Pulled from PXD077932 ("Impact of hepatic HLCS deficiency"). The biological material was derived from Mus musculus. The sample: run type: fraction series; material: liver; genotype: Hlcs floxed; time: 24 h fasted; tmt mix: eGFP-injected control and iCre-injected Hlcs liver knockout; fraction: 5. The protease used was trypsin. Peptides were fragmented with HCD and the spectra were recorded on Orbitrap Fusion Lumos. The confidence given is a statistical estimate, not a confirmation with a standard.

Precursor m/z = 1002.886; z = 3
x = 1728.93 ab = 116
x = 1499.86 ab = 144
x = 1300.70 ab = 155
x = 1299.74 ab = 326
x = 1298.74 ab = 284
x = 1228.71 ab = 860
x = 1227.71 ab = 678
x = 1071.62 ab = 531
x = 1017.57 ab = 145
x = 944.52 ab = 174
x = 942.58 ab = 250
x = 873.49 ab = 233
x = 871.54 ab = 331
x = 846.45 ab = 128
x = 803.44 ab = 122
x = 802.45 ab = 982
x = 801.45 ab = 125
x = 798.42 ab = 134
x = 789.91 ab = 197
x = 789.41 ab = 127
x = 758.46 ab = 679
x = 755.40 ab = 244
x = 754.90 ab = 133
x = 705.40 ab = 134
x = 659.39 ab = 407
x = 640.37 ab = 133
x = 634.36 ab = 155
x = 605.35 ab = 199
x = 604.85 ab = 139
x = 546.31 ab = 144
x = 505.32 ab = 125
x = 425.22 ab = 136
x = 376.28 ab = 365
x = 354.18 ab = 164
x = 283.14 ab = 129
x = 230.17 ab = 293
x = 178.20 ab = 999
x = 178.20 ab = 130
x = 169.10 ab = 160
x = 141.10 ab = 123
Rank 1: (tmt)-QSTLVIAEHANDSLAPITLNTITAAGR
Assignment confidence: high, 99%
Mods: a TMT 6/10/11-plex tag on the N-terminus
Chemical formula: C127[13C]4H221N36[15N]O43
Calculated monoisotopic mass: 3005.6349 Da
Backbone bonds with an ion: 14 of 26
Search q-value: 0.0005
Protein's organism: Mus musculus
Order not shown by the fragments: Q1-T3, N11-D12, P16-I17, T18-L19, N20-R27
Matched peaks:
* 1228.71 = y12 13C
* 758.46 = b5
* 1227.71 = y12
* 1071.62 = b8
* 659.39 = b4
* 871.54 = b6
* 1299.74 = y13 13C
* 230.17 = whole tag
* 1298.74 = y13
* 942.58 = b7
* 605.35 = y12-H2O++
* 789.91 = b13-H2O++ 13C
* 169.10 = internal AP
* 1017.57 = y10
* 546.31 = b3
* 604.85 = b9++
* 798.42 = b13++
* 754.90 = b12++
* 640.37 = b10++
* 789.41 = b13-H2O++
* 141.10 = internal AP-CO
* 803.44 = y8